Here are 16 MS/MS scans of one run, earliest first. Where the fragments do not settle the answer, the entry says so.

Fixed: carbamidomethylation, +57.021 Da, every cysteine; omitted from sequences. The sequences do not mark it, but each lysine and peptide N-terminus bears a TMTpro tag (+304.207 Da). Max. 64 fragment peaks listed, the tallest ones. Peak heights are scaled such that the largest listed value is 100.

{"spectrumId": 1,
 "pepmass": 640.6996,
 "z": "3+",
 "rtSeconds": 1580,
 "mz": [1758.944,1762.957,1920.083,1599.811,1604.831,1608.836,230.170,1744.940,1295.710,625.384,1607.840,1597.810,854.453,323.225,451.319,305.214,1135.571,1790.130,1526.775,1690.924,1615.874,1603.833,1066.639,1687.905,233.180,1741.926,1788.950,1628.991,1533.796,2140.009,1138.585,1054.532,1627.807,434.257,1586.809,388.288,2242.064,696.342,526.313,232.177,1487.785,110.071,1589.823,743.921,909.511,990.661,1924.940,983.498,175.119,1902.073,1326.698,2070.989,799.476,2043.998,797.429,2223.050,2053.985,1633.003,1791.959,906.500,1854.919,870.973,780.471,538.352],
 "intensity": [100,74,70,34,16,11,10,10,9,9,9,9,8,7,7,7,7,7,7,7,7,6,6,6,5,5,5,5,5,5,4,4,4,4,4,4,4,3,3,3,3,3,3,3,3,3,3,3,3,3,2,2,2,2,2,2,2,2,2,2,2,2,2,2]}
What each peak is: 305.214 -> tag ion; 434.257 -> b1; 451.319 -> y1; 538.352 -> y2; 625.384 -> y3; 743.921 -> y9 2+; 797.429 -> y5; 854.453 -> y6; 983.498 -> y7; 1054.532 -> y8; 1066.639 -> b4; 1295.710 -> b7; 1920.083 -> parent
Putative peptide: EKAEGGDSSK
Estimated confidence: 0.90
Explained intensity: 24%; Taxon: Rattus norvegicus

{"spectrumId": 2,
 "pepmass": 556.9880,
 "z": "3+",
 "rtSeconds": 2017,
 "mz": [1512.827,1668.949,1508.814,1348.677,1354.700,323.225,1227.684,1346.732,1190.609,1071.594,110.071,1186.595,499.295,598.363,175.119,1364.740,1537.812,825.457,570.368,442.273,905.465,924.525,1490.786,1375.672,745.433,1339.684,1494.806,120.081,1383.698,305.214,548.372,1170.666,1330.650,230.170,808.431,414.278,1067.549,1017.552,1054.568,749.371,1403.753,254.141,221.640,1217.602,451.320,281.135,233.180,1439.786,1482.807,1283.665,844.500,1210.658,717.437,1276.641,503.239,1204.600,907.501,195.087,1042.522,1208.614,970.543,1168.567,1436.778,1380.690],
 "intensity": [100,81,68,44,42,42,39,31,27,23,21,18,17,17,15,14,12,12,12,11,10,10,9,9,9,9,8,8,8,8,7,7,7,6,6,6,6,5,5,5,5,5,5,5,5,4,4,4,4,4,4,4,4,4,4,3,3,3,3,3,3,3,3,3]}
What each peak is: 110.071 -> Imm-H; 175.119 -> y1; 221.640 -> b1 2+; 305.214 -> tag ion; 414.278 -> a1; 442.273 -> b1; 499.295 -> b2; 570.368 -> a3; 598.363 -> b3; 1054.568 -> y9-NH3; 1071.594 -> y9; 1170.666 -> y10; 1210.658 -> y11-NH3; 1227.684 -> y11; 1668.949 -> parent
Putative peptide: HGVGRIDIVENR
Estimated confidence: 0.85
Other possibilities: anything else (0.15)
Explained intensity: 30%; Taxon: Rattus norvegicus

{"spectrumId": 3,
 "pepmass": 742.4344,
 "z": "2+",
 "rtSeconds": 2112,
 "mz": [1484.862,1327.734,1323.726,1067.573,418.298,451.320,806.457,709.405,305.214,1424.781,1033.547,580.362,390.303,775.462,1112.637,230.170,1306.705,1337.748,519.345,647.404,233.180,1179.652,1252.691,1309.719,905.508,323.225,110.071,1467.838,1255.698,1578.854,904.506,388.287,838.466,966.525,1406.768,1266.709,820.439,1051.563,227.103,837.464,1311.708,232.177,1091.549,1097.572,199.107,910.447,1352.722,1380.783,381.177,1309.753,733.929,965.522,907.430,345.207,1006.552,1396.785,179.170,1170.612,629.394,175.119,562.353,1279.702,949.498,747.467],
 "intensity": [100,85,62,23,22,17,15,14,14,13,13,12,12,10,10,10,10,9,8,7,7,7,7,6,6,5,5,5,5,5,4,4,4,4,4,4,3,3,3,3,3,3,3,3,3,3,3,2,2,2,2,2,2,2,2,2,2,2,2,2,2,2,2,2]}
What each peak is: 305.214 -> tag ion; 390.303 -> a1; 418.298 -> b1; 451.320 -> y1; 519.345 -> b2; 562.353 -> y2-H2O; 580.362 -> y2; 629.394 -> b3-H2O; 647.404 -> b3; 709.405 -> y3; 747.467 -> a4; 775.462 -> b4; 820.439 -> y4-NH3; 837.464 -> y4; 904.506 -> b5; 965.522 -> y5; 1033.547 -> b6
Putative peptide: ITQQEEK
Estimated confidence: 0.99
Explained intensity: 24%; Taxon: Rattus norvegicus

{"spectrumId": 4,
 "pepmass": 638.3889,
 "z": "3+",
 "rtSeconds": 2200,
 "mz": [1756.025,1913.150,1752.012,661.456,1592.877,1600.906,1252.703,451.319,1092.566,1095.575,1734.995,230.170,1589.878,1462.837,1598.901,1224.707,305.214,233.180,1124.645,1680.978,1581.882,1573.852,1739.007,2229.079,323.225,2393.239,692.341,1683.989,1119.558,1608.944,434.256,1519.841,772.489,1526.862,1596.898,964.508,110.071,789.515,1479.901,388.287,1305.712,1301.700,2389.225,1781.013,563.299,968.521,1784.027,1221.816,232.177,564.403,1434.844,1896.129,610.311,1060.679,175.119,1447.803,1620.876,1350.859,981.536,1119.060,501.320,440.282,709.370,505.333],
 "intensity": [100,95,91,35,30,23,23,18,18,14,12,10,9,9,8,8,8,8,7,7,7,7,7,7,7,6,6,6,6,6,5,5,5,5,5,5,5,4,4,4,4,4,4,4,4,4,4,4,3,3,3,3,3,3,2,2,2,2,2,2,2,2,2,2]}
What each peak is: 305.214 -> tag ion; 434.256 -> b1; 451.319 -> y1; 563.299 -> b2; 564.403 -> y2; 661.456 -> y3; 692.341 -> b3; 772.489 -> y4-NH3; 789.515 -> y4; 1124.645 -> b4; 1221.816 -> y5; 1224.707 -> a5; 1252.703 -> b5; 1350.859 -> y6; 1434.844 -> a7; 1462.837 -> b7; 1479.901 -> y7; 1913.150 -> parent
Putative peptide: EEEKQPLK
Estimated confidence: 0.99
Explained intensity: 34%; Taxon: Rattus norvegicus

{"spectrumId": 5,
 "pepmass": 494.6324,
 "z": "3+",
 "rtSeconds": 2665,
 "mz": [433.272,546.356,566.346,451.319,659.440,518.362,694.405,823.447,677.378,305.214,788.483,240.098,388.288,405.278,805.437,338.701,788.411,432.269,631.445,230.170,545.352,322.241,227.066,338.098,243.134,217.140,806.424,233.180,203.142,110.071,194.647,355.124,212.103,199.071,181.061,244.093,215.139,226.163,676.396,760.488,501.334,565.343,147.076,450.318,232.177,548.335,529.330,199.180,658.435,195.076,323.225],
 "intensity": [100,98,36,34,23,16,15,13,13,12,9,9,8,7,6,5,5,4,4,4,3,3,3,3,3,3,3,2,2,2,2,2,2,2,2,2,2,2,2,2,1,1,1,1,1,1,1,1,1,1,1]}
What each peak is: 215.139 -> internal IE-CO; 226.163 -> y1 2+; 243.134 -> internal IE; 244.093 -> internal QD; 305.214 -> tag ion; 338.701 -> y3-H2O 2+; 405.278 -> a1; 433.272 -> b1; 451.319 -> y1; 518.362 -> a2; 529.330 -> b2-NH3; 546.356 -> b2; 548.335 -> y2-H2O; 566.346 -> y2; 631.445 -> a3; 659.440 -> b3; 676.396 -> y3-H2O; 677.378 -> y3-NH3; 694.405 -> y3; 760.488 -> a4; 788.483 -> b4; 805.437 -> y4-H2O; 806.424 -> y4-NH3; 823.447 -> y4
Putative peptide: QIIEQDK
Estimated confidence: 0.99
Explained intensity: 84%

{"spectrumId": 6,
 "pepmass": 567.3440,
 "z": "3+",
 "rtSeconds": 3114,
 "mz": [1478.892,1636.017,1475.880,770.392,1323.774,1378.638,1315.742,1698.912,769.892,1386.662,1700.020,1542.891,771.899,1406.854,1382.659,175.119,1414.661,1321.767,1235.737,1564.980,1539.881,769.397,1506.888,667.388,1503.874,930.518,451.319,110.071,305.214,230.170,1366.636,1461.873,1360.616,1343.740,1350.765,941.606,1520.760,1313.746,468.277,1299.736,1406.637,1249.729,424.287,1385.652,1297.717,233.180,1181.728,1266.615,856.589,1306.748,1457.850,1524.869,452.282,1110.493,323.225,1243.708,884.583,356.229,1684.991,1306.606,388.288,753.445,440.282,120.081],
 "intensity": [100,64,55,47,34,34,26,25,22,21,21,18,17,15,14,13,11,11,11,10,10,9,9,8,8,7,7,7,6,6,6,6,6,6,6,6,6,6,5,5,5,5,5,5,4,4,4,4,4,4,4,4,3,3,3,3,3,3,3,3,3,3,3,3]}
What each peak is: 120.081 -> Imm-F; 175.119 -> y1; 305.214 -> tag ion; 424.287 -> a1; 452.282 -> b1; 856.589 -> a2; 884.583 -> b2; 941.606 -> b3; 1235.737 -> b6-CH4SO; 1299.736 -> b6; 1700.020 -> parent
Putative peptide: FKGPM(+15.99)NILR
Estimated confidence: 0.90
Explained intensity: 10%; Taxon: Rattus norvegicus

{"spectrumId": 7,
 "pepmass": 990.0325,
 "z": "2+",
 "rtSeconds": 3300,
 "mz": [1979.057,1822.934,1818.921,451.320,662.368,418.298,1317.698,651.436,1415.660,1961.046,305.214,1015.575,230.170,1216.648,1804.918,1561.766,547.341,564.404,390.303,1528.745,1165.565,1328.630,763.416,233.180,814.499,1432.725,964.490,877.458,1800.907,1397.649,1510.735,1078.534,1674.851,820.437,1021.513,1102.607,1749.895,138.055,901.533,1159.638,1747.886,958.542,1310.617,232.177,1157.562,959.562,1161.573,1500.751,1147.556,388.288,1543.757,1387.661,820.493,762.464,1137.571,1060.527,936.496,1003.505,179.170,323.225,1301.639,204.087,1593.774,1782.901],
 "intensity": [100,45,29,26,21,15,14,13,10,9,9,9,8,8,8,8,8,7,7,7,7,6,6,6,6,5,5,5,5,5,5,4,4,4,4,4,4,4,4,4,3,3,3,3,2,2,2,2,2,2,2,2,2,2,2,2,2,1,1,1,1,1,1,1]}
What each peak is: 305.214 -> tag ion; 390.303 -> a1; 418.298 -> b1; 451.320 -> y1; 547.341 -> b2; 564.404 -> y2; 651.436 -> y3; 662.368 -> b3; 763.416 -> b4; 814.499 -> y4; 820.437 -> b5; 877.458 -> b6; 901.533 -> y5; 936.496 -> a7; 964.490 -> b7; 1003.505 -> b8-H2O; 1015.575 -> y7; 1021.513 -> b8; 1060.527 -> b9-H2O; 1078.534 -> b9; 1102.607 -> y8; 1137.571 -> a10; 1147.556 -> b10-H2O; 1159.638 -> y9; 1165.565 -> b10; 1216.648 -> y10; 1310.617 -> b11-H2O; 1317.698 -> y11; 1328.630 -> b11; 1387.661 -> a12; 1397.649 -> b12-H2O; 1415.660 -> b12; 1432.725 -> y12; 1500.751 -> a13; 1510.735 -> b13-H2O; 1528.745 -> b13; 1543.757 -> y13-H2O; 1561.766 -> y13; 1979.057 -> parent
Putative peptide: IEDTGGSGGSYSIK
Estimated confidence: 0.99
Explained intensity: 70%; Taxon: Rattus norvegicus

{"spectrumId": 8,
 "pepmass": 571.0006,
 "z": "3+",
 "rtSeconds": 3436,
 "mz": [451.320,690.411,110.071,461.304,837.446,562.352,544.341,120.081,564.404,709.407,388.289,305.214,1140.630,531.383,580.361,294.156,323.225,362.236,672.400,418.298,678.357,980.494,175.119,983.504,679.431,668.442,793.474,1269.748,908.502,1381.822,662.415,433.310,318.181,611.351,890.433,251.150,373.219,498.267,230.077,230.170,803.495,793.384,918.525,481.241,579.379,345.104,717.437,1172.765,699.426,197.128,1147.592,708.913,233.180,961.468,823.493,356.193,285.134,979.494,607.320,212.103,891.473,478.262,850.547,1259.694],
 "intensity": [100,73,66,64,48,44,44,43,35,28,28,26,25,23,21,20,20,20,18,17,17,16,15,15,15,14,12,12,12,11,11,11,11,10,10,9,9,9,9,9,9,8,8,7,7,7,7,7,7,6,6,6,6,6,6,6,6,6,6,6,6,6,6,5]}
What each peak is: 230.077 -> internal DN; 305.214 -> tag ion; 345.104 -> internal DND; 362.236 -> b1; 433.310 -> a2; 451.320 -> y1; 461.304 -> b2; 544.341 -> b3-H2O; 562.352 -> b3; 564.404 -> y2; 662.415 -> a4; 672.400 -> b4-H2O; 679.431 -> y3; 690.411 -> b4; 793.474 -> y4; 803.495 -> b5; 891.473 -> y5-NH3; 908.502 -> y5; 918.525 -> b6; 1147.592 -> b8
Putative peptide: GVTQIDNDLK
Estimated confidence: 0.99
Explained intensity: 46%

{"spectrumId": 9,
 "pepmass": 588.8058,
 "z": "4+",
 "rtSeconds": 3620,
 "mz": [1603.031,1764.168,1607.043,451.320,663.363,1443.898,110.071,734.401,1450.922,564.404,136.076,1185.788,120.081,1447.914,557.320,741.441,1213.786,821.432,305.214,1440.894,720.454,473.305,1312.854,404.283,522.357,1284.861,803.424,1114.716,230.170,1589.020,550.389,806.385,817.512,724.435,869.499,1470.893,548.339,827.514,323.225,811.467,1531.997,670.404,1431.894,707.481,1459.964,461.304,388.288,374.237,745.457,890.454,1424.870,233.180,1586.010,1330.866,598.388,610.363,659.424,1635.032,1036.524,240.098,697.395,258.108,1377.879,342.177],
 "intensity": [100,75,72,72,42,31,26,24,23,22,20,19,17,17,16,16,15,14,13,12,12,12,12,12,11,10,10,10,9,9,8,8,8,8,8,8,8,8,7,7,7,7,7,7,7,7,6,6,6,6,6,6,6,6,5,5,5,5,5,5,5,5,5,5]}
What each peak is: 120.081 -> Imm-F; 305.214 -> tag ion; 404.283 -> b1; 451.320 -> y1; 461.304 -> b2; 548.339 -> b3; 564.404 -> y2; 663.363 -> b4; 724.435 -> y3; 734.401 -> b5; 803.424 -> b6-H2O; 811.467 -> y4; 821.432 -> b6; 890.454 -> b7-H2O; 1036.524 -> b8
Putative peptide: VGSDASSQQEFTSCLK
Estimated confidence: 0.99
Explained intensity: 27%

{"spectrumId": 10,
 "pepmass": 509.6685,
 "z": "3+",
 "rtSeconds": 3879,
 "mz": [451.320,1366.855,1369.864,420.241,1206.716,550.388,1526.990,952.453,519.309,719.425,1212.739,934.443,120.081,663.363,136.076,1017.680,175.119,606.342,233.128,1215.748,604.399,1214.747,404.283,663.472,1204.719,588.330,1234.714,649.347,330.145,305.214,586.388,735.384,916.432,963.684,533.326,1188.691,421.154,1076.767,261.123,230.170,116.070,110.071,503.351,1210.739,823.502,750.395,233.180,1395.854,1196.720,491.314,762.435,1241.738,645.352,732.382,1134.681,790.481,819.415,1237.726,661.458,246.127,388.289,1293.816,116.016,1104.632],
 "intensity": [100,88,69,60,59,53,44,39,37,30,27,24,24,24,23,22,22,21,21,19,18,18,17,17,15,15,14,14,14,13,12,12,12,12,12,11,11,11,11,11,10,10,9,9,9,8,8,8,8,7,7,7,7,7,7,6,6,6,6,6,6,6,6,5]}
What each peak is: 120.081 -> Imm-F; 175.119 -> y1; 305.214 -> tag ion; 790.481 -> y6; 963.684 -> b3; 1076.767 -> b4; 1526.990 -> parent
Putative peptide: KLLLFER
Estimated confidence: 0.75
Other possibilities: VVTLM(+15.99)LVK (0.10); anything else (0.15)
The evidence is split between these peptides.

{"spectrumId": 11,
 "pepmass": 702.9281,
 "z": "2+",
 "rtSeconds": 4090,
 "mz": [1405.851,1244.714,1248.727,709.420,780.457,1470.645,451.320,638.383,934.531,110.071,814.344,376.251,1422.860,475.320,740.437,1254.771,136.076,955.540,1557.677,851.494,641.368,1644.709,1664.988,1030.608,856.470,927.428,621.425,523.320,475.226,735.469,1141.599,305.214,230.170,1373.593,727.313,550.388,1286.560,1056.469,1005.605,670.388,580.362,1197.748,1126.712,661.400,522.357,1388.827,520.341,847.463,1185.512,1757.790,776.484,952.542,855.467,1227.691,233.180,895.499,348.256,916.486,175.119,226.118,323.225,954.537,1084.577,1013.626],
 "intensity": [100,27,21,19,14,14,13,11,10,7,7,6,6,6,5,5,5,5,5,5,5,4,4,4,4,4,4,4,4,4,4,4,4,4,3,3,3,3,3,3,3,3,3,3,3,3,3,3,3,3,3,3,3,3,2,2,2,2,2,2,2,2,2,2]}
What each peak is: 305.214 -> tag ion; 348.256 -> a1; 376.251 -> b1; 451.320 -> y1; 523.320 -> b2; 550.388 -> y2; 621.425 -> y3; 670.388 -> b3; 735.469 -> y4; 855.467 -> b5; 954.537 -> b6
Putative peptide: AFFNAVK
Estimated confidence: 0.90
Explained intensity: 11%; Taxon: Rattus norvegicus
Apparently also in the isolation window: GLYAAATVISSPSTEELSHDQGDR (4+, m/z 702.85): 175.119 -> y1; 475.226 -> y4; 475.320 -> b2; 638.383 -> b3; 709.420 -> b4; 727.313 -> y6; 780.457 -> b5; 814.344 -> y7; 851.494 -> b6; 927.428 -> y8; 952.542 -> b7; 1056.469 -> y9; 1185.512 -> y10; 1286.560 -> y11; 1373.593 -> y12; 1470.645 -> y13; 1557.677 -> y14; 1644.709 -> y15; 1757.790 -> y16

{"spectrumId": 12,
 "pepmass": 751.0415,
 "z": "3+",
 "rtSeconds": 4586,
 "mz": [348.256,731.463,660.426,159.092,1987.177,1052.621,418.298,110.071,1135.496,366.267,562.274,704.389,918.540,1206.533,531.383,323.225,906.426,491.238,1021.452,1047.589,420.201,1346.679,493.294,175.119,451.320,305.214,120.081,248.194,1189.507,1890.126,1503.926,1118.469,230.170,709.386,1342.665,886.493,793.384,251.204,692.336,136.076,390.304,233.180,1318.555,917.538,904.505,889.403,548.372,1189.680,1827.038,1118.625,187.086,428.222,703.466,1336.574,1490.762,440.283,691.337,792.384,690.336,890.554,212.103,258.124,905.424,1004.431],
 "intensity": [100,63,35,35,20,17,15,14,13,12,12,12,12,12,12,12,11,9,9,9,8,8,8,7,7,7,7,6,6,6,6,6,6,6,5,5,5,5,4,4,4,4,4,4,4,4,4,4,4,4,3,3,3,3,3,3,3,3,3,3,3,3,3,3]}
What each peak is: 159.092 -> Imm-W; 175.119 -> y1; 305.214 -> tag ion; 390.304 -> a1; 418.298 -> b1; 420.201 -> y4; 491.238 -> y5; 531.383 -> b2; 562.274 -> y6; 660.426 -> b3; 690.336 -> y7; 703.466 -> a4; 731.463 -> b4; 905.424 -> y9; 917.538 -> b5; 1346.679 -> b9
Putative peptide: ILEAWEANDNTQAAGGMR
Estimated confidence: 0.99
Explained intensity: 36%; Taxon: Rattus norvegicus

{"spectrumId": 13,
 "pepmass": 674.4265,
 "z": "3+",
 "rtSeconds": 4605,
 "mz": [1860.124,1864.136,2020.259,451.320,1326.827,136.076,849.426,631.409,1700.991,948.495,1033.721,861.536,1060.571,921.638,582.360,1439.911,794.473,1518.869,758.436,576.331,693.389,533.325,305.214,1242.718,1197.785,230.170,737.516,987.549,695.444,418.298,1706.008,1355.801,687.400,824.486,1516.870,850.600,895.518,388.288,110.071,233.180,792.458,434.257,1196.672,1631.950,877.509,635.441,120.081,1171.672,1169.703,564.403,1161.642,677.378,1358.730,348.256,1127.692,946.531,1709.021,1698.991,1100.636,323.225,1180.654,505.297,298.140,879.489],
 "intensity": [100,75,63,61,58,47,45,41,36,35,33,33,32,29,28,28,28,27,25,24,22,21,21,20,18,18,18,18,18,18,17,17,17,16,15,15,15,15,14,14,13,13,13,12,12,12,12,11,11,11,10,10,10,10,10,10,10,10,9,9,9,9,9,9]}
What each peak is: 136.076 -> Imm-Y; 305.214 -> tag ion; 451.320 -> y1; 582.360 -> y2; 695.444 -> y3; 737.516 -> b1; 824.486 -> y4; 850.600 -> b2; 921.638 -> b3; 987.549 -> y5; 1100.636 -> y6; 1171.672 -> y7; 1197.785 -> b5; 1326.827 -> b6; 1439.911 -> b7
Putative peptide: KIALYELMK
Estimated confidence: 0.99
Explained intensity: 27%

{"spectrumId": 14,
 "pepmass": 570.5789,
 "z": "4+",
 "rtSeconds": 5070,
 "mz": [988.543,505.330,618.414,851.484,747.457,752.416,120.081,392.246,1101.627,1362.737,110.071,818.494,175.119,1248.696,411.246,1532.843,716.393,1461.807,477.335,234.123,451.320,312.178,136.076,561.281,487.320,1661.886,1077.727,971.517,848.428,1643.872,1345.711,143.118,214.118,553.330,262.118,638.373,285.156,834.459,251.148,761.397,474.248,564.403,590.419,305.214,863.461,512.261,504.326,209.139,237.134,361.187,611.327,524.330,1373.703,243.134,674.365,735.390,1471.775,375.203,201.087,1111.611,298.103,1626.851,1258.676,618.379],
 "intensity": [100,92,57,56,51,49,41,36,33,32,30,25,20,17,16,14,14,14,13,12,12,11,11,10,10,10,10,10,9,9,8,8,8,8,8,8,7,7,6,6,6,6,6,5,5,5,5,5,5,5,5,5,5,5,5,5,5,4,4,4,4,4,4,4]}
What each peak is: 110.071 -> Imm-H; 120.081 -> Imm-F; 175.119 -> y1; 201.087 -> internal EA; 209.139 -> internal HV-CO; 214.118 -> internal VN; 234.123 -> internal NF-CO; 237.134 -> internal HV; 243.134 -> internal LE; 251.148 -> internal LH; 262.118 -> internal NF; 285.156 -> internal AVN; 305.214 -> tag ion; 312.178 -> y2; 361.187 -> internal VNF; 375.203 -> internal NFL; 392.246 -> b1; 411.246 -> y3; 477.335 -> a2; 487.320 -> b2-H2O; 505.330 -> b2; 512.261 -> internal NFLH; 524.330 -> y4; 590.419 -> a3; 618.414 -> b3; 638.373 -> y5; 735.390 -> y6-NH3; 747.457 -> b4; 752.416 -> y6; 818.494 -> b5; 834.459 -> y7-NH3; 851.484 -> y7; 971.517 -> y8-NH3; 988.543 -> y8; 1101.627 -> y9; 1248.696 -> y10; 1345.711 -> y11-NH3; 1362.737 -> y11; 1461.807 -> y12; 1532.843 -> y13; 1643.872 -> y14-H2O; 1661.886 -> y14
Putative peptide: SLLEAVNFLHVNNIVHR
Estimated confidence: 0.99
Explained intensity: 85%; Taxon: Rattus norvegicus
Apparently also in the isolation window: FTYFSSLSPMAR (3+, m/z 570.97): 474.248 -> y4; 553.330 -> b2; 561.281 -> y5; 674.365 -> y6; 716.393 -> b3; 761.397 -> y7; 848.428 -> y8; 863.461 -> b4

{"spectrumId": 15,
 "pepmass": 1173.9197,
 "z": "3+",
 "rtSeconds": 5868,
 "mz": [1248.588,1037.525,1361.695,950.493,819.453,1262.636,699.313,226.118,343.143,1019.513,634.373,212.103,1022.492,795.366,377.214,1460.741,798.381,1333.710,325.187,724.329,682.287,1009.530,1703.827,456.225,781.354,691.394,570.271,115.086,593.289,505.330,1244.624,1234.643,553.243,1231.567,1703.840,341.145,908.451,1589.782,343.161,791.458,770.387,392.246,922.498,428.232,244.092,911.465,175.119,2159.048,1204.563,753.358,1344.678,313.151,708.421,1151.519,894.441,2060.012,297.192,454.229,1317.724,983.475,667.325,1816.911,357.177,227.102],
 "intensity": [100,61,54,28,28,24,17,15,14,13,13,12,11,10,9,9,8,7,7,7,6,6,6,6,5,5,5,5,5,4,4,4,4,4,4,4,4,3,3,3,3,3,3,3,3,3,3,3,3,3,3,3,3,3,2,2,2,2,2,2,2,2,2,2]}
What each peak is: 175.119 -> y1; 212.103 -> internal PN; 226.118 -> internal PQ; 227.102 -> internal PE; 244.092 -> internal NE; 313.151 -> internal SPQ; 325.187 -> internal PQV; 341.145 -> internal PEN; 343.143 -> internal PNM; 343.161 -> internal NEV; 357.177 -> internal LNE; 377.214 -> y3; 392.246 -> b1; 454.229 -> internal IPEN; 456.225 -> internal PNML; 505.330 -> b2; 570.271 -> internal PNMLN; 593.289 -> y5; 634.373 -> b3; 667.325 -> internal PQVPNM; 691.394 -> b4; 699.313 -> internal PNMLNE; 724.329 -> y6; 791.458 -> a5; 795.366 -> y7; 819.453 -> b5; 908.451 -> y8; 922.498 -> a6; 950.493 -> b6; 1009.530 -> a7; 1019.513 -> b7-H2O; 1022.492 -> y9; 1037.525 -> b7; 1231.567 -> y11-NH3; 1234.643 -> a9; 1244.624 -> b9-H2O; 1248.588 -> y11; 1262.636 -> b9; 1333.710 -> a10; 1344.678 -> b10-NH3; 1361.695 -> b10; 1460.741 -> y13; 1589.782 -> y14; 1703.827 -> y15; 1703.840 -> b13; 1816.911 -> b14; 2060.012 -> b16
Putative peptide: SLEGQMSPQVPNMLNEVIPENLAMTDTTR
Estimated confidence: 0.99
Explained intensity: 90%; Taxon: Rattus norvegicus

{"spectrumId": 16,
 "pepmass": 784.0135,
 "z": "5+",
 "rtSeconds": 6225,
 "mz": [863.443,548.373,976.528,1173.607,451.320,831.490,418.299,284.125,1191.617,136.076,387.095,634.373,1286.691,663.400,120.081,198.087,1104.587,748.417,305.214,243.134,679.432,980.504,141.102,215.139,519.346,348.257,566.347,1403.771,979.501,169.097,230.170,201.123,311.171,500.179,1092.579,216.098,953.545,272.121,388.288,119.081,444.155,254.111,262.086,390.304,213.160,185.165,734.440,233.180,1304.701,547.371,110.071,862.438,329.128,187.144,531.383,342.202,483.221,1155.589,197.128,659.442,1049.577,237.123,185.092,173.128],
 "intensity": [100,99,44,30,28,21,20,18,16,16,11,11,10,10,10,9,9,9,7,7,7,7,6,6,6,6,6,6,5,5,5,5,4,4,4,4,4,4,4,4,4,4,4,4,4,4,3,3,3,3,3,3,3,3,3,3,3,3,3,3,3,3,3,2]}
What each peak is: 136.076 -> Imm-Y; 141.102 -> internal PA-CO; 169.097 -> internal PA; 173.128 -> internal SL-CO; 185.165 -> internal LV-CO; 187.144 -> internal IT-CO; 197.128 -> internal IT-H2O; 198.087 -> internal QS-H2O; 201.123 -> internal SL; 213.160 -> internal LV; 215.139 -> internal IT; 216.098 -> internal QS; 243.134 -> internal LE; 262.086 -> internal TC; 284.125 -> internal PAD; 305.214 -> tag ion; 329.128 -> internal CPA; 342.202 -> internal VLE; 390.304 -> a1; 418.299 -> b1; 444.155 -> internal CPAD; 451.320 -> y1; 519.346 -> b2; 548.373 -> y2; 634.373 -> b3; 663.400 -> y3; 734.440 -> y4; 748.417 -> b4; 831.490 -> y5; 863.443 -> b5; 976.528 -> b6; 1104.587 -> b7; 1173.607 -> b8-H2O; 1191.617 -> b8; 1286.691 -> b9-H2O; 1304.701 -> b9; 1403.771 -> b10
Putative peptide: ITDNDIQSLVLEIEGTNVSTTYITCPADPK
Estimated confidence: 0.99
Explained intensity: 82%; Taxon: Rattus norvegicus

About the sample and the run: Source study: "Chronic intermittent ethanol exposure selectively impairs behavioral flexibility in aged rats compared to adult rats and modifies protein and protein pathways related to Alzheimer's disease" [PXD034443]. The sample derives from Rattus norvegicus. enzyme=trypsin. Instrument = Q Exactive HF.